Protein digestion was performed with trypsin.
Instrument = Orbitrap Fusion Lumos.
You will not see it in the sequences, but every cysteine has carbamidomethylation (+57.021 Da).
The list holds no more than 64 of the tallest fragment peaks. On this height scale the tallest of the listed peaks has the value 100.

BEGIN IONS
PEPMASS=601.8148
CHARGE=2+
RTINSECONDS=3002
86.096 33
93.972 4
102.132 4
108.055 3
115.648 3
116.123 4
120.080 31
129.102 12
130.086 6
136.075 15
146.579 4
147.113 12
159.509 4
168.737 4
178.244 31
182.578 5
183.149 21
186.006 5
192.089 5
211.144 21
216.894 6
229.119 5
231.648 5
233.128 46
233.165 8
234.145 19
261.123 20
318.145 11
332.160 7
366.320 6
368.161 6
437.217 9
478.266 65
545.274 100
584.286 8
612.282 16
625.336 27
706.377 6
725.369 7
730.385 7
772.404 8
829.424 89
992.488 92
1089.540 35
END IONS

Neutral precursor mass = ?
1201.615 Da, obtained as 2 × (m/z − 1.00728).

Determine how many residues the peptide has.
The peptide is 10 residues long.

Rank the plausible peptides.
IPYGFFPFSK (confidence 0.99)

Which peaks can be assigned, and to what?
86.096 imm(L/I), 120.080 imm(F), 129.102 y1-H2O, 130.086 y1-NH3, 136.075 imm(Y), 147.113 y1, 183.149 a2, 211.144 b2, 233.128 int PY-CO, 234.145 y2, 261.123 int PY, 318.145 int PYG, 332.160 int PFS, 368.161 int YGF, 478.266 y4, 545.274 y9++, 612.282 int PYGFF, 625.336 y5, 725.369 b6, 772.404 y6, 829.424 y7, 992.488 y8, 1089.540 y9

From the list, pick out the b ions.
b2 and b6.

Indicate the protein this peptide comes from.
Kinase (CTM50_11240, A0A2D3NFS9), residues 263 to 272; the same sequence is also encoded elsewhere (other genes: 12).

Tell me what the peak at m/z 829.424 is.
What appears at m/z 829.424 is y7, namely the last 7 residues (GFFPFSK), charge 1+.